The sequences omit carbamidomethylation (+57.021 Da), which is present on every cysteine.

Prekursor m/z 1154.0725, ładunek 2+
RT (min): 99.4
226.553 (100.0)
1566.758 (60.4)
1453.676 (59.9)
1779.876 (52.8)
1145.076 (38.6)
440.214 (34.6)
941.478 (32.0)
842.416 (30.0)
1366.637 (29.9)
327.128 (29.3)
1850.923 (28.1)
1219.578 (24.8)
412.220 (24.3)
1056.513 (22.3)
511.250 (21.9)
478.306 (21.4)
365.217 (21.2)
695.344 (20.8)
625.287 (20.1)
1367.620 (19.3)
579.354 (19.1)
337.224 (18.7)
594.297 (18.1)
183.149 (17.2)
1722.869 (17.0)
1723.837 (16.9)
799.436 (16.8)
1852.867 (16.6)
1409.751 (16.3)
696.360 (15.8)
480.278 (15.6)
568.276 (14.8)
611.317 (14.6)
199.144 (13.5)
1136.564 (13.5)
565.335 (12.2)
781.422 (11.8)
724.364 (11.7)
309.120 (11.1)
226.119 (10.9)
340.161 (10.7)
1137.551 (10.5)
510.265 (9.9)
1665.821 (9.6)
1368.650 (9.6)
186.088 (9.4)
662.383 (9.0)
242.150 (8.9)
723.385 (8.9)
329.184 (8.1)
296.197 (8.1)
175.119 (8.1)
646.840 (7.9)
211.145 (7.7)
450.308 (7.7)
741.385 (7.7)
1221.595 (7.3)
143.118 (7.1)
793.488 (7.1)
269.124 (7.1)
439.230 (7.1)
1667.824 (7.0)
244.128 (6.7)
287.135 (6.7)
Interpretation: QGTGLAGGVLSFYDVFTGGAFSR
Est. probability: 0.99
PTMs: none; Formula: C105H155N27O32; Calculated mass: 2306.1331 Da; Error: -1.2 ppm; Matched intensity: 55%; Cleavages seen: 15 of 22; From protein: Protein translocase subunit SecY (secY, A0ABX5QRV1); Protein positions: 51-73; Species: Fervidobacterium changbaicum; Observed mass: 2306.130 Da; Order not fixed by the main ion series: Q1-G2, G4-L5, S11-F12, G18-S22
Peak assignments: 175.12 [y1], 186.09 [b2], 242.15 [int(GLA)], 269.12 [b3-H2O], 287.14 [b3], 327.13 [b4-NH3], 329.18 [int(GTGL)], 439.23 [b5-H2O], 440.21 [b5-NH3], 510.27 [b6-H2O], 511.25 [b6-NH3], 568.28 [b7-NH3], 594.30 [y6], 625.29 [b8-NH3], 695.34 [y7], 723.39 [b9-H2O], 724.36 [b9-NH3], 741.39 [b9], 842.42 [y8], 941.48 [y9], 1056.51 [y10], 1145.08 [precursor-H2O^2], 1219.58 [y11], 1366.64 [b14], 1453.68 [y13], 1566.76 [y14], 1665.82 [y15], 1722.87 [y16], 1779.88 [y17], 1850.92 [y18]

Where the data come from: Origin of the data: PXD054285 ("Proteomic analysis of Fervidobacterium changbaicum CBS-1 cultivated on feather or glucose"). Species of origin: Fervidobacterium changbaicum. Protein digestion was performed with trypsin. Instrument = Orbitrap Exploris 480.